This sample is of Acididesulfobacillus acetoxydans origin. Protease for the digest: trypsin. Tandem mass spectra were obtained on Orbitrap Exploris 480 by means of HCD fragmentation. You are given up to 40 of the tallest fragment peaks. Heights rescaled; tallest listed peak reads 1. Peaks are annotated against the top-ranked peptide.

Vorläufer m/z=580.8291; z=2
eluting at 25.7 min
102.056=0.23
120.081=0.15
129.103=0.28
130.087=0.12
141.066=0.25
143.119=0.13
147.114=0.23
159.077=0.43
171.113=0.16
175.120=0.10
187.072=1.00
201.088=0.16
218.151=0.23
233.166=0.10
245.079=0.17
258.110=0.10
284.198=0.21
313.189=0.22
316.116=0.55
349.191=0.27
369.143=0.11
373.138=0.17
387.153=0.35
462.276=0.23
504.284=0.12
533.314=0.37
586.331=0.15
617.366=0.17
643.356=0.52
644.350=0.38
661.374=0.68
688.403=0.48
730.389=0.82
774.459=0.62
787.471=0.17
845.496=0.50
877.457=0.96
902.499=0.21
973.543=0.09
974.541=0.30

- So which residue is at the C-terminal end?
  Arginine (R).

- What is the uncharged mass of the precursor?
  1159.644 Da, where the mass equals 2 times (m/z − 1.00728).

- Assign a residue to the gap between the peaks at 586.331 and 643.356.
  A difference of 57.025 is observed; it matches glycine (G), residue mass 57.021.

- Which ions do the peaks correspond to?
  y1 +R	175.120
y6	586.331
y7 +G	643.356
y8 +S	730.389
y9 +F	877.457
b2 +GL	171.113
b3 +I	284.198
a2	143.119
imm(F)	120.081

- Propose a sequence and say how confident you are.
  GLIFSGGPASVR (0.99)
Probable second peptide in the scan: ADEAIQALMAK/2 at m/z 580.81, with y1 147.114, b2 187.072, y2 218.151, b3 316.116, y3 349.191, b4 387.153, y4 462.276, y5 533.314, y6 661.374, y7 774.459, y8 845.496, y9 974.541